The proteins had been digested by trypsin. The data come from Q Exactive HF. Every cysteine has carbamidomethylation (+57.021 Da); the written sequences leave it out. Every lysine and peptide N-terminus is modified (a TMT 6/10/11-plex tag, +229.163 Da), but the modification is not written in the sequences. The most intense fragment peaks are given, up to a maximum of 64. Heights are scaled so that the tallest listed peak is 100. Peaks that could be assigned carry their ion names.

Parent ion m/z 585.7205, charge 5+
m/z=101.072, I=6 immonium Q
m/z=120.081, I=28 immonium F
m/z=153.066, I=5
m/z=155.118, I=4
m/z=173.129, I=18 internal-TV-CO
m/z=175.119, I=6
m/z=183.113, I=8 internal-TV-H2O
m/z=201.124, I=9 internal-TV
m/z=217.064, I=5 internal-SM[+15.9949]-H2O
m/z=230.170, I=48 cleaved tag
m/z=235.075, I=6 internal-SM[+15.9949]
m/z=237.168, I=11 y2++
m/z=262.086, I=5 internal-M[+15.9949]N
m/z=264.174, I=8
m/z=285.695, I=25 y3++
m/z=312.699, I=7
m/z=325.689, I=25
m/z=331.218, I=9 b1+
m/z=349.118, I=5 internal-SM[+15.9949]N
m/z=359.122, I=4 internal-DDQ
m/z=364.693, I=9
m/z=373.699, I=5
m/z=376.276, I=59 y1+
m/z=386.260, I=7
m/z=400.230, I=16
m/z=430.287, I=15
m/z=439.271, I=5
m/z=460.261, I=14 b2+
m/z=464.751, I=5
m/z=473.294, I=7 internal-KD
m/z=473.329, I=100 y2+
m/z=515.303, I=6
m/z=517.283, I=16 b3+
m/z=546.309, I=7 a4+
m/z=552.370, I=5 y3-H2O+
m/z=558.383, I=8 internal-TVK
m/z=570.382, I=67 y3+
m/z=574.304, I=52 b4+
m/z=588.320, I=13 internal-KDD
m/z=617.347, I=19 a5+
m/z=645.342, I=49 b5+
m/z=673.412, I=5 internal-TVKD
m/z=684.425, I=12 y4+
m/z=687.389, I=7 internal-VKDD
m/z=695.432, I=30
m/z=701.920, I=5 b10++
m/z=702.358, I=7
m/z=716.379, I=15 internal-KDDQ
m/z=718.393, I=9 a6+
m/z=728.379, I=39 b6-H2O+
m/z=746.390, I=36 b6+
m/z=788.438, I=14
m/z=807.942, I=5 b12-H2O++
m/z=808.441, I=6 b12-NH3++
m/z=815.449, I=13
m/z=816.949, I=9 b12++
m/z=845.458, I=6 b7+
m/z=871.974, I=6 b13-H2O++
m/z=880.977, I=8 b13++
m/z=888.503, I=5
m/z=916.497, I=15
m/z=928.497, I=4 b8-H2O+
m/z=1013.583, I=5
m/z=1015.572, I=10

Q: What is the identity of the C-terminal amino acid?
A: K, that is, lysine.

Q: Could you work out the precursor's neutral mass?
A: The value is 2923.566 Da, the product of (m/z − 1.00728) and 5.

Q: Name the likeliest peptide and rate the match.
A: TEGGATVTVKDDQVFSM[+15.9949]NPPK
Confidence in the match: secure